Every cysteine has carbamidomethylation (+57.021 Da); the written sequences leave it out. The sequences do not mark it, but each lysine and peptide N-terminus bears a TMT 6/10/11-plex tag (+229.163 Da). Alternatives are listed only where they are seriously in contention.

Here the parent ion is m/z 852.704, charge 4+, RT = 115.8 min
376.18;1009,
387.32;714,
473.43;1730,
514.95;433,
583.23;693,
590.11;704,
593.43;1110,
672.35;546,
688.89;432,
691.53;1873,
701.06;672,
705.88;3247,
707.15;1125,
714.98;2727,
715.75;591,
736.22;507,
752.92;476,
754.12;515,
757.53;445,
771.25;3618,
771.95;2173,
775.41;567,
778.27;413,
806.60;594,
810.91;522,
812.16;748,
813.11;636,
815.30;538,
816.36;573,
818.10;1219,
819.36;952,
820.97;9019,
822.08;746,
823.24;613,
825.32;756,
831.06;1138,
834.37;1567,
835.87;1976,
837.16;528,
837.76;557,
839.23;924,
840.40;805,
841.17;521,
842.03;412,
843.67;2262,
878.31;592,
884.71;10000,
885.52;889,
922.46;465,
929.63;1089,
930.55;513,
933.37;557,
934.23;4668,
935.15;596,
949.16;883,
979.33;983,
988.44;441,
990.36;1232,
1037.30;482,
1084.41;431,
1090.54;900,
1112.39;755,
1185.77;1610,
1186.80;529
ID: DTSSEEVNLSHIVPCEPVPEEKPK, 0.99
Mods: only the fixed ones; Intensity explained: 48%; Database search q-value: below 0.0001; Source protein: Spartin (SPART, Q8N0X7); Position in protein: 391-414
Labelled peaks:
376.18: y1+
473.43: y2+
1185.77: y6+
593.43: y6++
691.53: y8++
884.71: y11++
934.23: y12++
878.31: b6+
714.98: b11++
771.25: b12++
820.97: b13++
979.33: b22+++
1186.80: y6+ isotope

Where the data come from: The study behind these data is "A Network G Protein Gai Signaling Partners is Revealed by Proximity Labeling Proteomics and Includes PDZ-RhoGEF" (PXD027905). The biological material was derived from Homo sapiens. Peptides were produced with trypsin as the protease. Spectra were recorded on Orbitrap Fusion using CID fragmentation. Fragment masses are of low resolution, good to about 0.5 m/z.